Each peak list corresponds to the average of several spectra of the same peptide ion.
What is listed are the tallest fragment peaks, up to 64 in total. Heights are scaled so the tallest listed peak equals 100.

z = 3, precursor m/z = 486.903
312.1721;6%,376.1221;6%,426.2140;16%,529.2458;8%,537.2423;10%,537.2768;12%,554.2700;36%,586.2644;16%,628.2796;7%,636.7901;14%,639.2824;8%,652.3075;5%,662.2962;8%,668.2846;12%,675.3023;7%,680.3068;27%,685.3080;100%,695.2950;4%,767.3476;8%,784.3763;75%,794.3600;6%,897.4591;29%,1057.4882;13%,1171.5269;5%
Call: VSTNC(+57.02)LVMQNHR (confidence 0.99)
Modifications: carbamidomethylation on C5 | Elemental formula: C58H99N21O19S2 | Theoretical neutral mass: 1457.6868 Da | Explained intensity: 90% | Cleavages seen: 10 of 11
Fragment annotation: 312.1721: y2, 426.2140: y3, 554.2700: y4, 685.3080: y5, 784.3763: y6, 897.4591: y7, 1057.4882: y8, 529.2458: y8^2, 1171.5269: y9, 586.2644: y9^2, 636.7901: y10^2, 680.3068: y11^2, 675.3023: b6, 537.2423: y4-NH3, 668.2846: y5-NH3, 767.3476: y6-NH3, 628.2796: y10-NH3^2, 376.1221: int TNC(+57.02)

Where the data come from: organism=Zea mays. Fragmented by CID.